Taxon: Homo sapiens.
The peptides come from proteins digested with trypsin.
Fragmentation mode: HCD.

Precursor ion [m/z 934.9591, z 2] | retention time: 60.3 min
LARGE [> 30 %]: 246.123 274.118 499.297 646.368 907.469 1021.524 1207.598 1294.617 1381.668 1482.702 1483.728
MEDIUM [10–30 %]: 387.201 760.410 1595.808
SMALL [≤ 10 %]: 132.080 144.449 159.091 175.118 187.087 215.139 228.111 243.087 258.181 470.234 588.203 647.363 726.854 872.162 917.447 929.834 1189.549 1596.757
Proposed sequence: SWLTSSWNFNFPNIR - very high
Formula: C88H121N23O23
Error: +1.6 ppm
Matched intensity: 84%
Bond coverage: 11 of 14
Protein's organism: Homo sapiens
Ion assignments: y1 = 175.118, y4 = 499.297, y5 = 646.368, y6 = 760.410, y7 = 907.469, y8 = 1021.524, y9 = 1207.598, y10 = 1294.617, y11 = 1381.668, y12 = 1482.702, y13 = 1595.808, b2 = 274.118, b3 = 387.201, b4-18 = 470.234, a2 = 246.123, internal-LT = 215.139, immonium W = 159.091